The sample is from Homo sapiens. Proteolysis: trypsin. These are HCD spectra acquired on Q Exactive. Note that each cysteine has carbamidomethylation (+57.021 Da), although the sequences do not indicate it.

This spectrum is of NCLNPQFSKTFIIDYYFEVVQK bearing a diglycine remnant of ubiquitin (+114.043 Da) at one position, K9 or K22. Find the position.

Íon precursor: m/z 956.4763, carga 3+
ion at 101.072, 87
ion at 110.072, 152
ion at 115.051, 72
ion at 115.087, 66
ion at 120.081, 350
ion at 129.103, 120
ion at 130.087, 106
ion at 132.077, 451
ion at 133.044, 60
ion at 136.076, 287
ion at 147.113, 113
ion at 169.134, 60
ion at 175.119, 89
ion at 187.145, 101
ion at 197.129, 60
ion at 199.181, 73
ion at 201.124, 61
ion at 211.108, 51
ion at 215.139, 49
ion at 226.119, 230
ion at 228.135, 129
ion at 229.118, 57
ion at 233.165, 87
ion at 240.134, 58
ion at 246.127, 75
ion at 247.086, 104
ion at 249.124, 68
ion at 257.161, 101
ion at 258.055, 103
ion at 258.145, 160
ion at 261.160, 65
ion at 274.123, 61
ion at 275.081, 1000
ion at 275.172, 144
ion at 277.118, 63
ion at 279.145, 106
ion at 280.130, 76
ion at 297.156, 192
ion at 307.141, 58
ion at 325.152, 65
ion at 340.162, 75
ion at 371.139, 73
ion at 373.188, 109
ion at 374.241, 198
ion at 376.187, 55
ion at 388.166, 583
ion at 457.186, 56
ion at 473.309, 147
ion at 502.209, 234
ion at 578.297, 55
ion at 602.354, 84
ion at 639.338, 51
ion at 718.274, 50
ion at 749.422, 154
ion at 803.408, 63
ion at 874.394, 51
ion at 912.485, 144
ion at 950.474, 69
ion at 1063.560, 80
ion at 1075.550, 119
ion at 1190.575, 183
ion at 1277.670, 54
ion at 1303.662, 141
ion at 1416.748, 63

Checked against y3 at 374.241, y4 at 473.309 and y6 at 749.422: K9 fits, no fit for K22. The modification sits at K9, so the peptide is NCLNPQFSK(gg)TFIIDYYFEVVQK.

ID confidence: 99%
Fragment assignments: imm(Q) = 101.072 | imm(F) = 120.081 | y1-H2O = 129.103 | y1-NH3 = 130.087 | imm(C(cam)) = 133.044 | imm(Y) = 136.076 | y1 = 147.113 | int. ID-CO = 201.124 | int. PQ = 226.119 | int. LN = 228.135 | int. ID = 229.118 | int. FI-CO = 233.165 | int. CL-CO = 246.127 | a2 = 247.086 | int. TF = 249.124 | y2-H2O = 257.161 | b2-NH3 = 258.055 | y2-NH3 = 258.145 | int. FI = 261.160 | int. CL = 274.123 | b2 = 275.081 | y2 = 275.172 | int. FE = 277.118 | int. NPQ = 340.162 | b3-NH3 = 371.139 | int. PQF = 373.188 | y3 = 374.241 | int. FEV = 376.187 | b3 = 388.166 | y4 = 473.309 | b4 = 502.209 | int. FSK(gg)T = 578.297 | y5 = 602.354 | y6 = 749.422 | int. PQFSK(gg)T = 803.408 | b7 = 874.394 | y7 = 912.485 | prec-H2O+++ = 950.474 | y8 = 1075.550 | y9 = 1190.575 | y10 = 1303.662 | y11 = 1416.748